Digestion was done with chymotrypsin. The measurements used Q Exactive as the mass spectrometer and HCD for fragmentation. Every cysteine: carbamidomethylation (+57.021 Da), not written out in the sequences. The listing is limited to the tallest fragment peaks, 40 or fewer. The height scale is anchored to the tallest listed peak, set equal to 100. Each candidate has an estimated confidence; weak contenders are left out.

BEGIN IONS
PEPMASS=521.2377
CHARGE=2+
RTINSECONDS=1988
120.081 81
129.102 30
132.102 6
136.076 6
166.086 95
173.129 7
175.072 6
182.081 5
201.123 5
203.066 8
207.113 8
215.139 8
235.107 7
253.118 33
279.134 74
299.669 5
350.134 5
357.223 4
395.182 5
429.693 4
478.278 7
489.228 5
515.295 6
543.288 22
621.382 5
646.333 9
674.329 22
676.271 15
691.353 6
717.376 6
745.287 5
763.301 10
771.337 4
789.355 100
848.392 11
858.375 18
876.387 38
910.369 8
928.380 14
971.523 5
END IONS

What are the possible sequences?
ISRGEMDSF (prob. 0.99)

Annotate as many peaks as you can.
y1 (166.086), y2 (253.118), y8 (928.380), b2 (201.123), b3 (357.223), b5 (543.288), b6 (674.329), b7 (789.355), b7^2 (395.182), b8 (876.387), y2-18 (235.107), y3-18 (350.134), y8-18 (910.369), b8-18 (858.375), b8-18^2 (429.693), a2 (173.129), a5 (515.295), a6 (646.333), a8 (848.392), internal-DS-28 (175.072), internal-DS (203.066), imm(F) (120.081)